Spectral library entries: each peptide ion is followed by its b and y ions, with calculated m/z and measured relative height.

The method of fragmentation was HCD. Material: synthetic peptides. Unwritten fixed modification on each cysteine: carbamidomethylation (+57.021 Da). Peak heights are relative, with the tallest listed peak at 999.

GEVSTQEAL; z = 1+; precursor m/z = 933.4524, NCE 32
    132.102 279 = y1
    187.071 870 = b2
    203.139 236 = y2
    286.140 999 = b3
    373.172 376 = b4
    460.240 140 = y4
    602.278 215 = b6
    731.321 365 = b7
    802.358 193 = b8

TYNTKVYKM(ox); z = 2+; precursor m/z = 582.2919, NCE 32
    166.053 999 = y1
    265.118 480 = b2
    294.148 460 = y2
    379.161 210 = b3
    393.215 120 = y6²⁺
    450.236 260 = y7²⁺
    457.212 390 = y3
    480.209 160 = b4
    499.769 160 = b8²⁺
    531.768 190 = y8²⁺
    556.280 340 = y4
    684.375 350 = y5
    707.372 250 = b6
    785.423 340 = y6
    870.436 190 = b7
    899.466 789 = y7
    998.531 90 = b8

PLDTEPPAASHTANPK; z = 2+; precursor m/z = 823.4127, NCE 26
    211.144 40 = b2
    244.166 60 = y2
    326.171 160 = b3
    427.219 70 = b4
    530.293 10 = y5
    545.786 240 = y11²⁺
    556.261 539 = b5
    653.314 40 = b6
    701.833 30 = b14²⁺
    718.344 90 = y14²⁺
    754.384 40 = y7
    825.421 30 = y8
    892.441 10 = b9
    993.511 100 = y10
    1090.564 999 = y11
    1219.607 70 = y12
    1320.654 40 = y13
    1402.660 10 = b14
    1435.681 30 = y14